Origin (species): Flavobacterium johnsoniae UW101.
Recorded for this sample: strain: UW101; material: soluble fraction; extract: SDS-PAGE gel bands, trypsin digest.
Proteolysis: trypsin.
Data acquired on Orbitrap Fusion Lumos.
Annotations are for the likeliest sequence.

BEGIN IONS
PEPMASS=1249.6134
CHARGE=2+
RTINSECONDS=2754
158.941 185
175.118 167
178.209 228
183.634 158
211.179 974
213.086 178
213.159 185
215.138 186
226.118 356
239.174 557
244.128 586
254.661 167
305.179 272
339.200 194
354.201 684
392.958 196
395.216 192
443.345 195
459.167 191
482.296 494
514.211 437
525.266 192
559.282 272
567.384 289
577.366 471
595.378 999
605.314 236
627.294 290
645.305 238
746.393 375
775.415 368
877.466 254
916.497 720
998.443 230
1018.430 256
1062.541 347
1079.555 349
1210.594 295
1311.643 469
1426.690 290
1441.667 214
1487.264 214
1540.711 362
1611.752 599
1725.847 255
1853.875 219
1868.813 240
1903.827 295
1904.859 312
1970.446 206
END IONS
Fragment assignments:
| m/z | ion |
|---|---|
| 605.314 | y5 |
| 775.415 | y7 |
| 1062.541 | y9 |
| 1441.667 | y12 |
| 239.174 | b2 |
| 354.201 | b3 |
| 482.296 | b4 |
| 595.378 | b5 |
| 577.366 | b5-H2O |
| 877.466 | b8-NH3 |
| 211.179 | a2 |
| 567.384 | a5 |
Peptide candidates: {"(+26.02)-VLDKLPSDYSYEWTGLSLEEK": "40%"}
Observed mass: 2497.212 Da